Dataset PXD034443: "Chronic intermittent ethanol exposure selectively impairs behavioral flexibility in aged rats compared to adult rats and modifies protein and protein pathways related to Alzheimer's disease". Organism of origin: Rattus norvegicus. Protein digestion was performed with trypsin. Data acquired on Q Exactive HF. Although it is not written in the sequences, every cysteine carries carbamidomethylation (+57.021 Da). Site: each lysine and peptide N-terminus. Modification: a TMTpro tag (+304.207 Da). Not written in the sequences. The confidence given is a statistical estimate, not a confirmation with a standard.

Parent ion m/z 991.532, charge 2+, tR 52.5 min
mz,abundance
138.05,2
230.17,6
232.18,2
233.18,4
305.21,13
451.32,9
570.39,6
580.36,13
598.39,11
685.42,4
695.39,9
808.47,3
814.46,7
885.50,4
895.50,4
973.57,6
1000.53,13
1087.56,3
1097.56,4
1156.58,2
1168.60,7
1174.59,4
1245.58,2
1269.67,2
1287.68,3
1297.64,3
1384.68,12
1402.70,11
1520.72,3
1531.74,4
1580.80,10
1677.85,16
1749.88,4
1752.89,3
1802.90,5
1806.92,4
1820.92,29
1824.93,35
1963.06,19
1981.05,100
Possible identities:
* PPVSEADSSIDEK	99%
Molecular formula: C73[13C]14H142N16[15N]4O31; Monoisotopic mass: 1981.0501 Da; Bonds covered: 11 of 12; Source protein: Microtubule-associated protein 2 (Map2, P15146); Location: 1184-1196; Taxon: Rattus norvegicus; Cleavage: one end was not made by the enzyme; Order taken from the database: P2-V3
Interpreted peaks: tag ion 305.21, y1 451.32, a3 570.39, y2 580.36, b3 598.39, b4 685.42, y3 695.39, y4 808.47, b5 814.46, b6 885.50, y5 895.50, b7 1000.53, b8 1087.56, y7 1097.56, b9-18 1156.58, y8 1168.60, b9 1174.59, b10-18 1269.67, b10 1287.68, y9 1297.64, y10 1384.68, b11 1402.70, b12 1531.74, y12 1580.80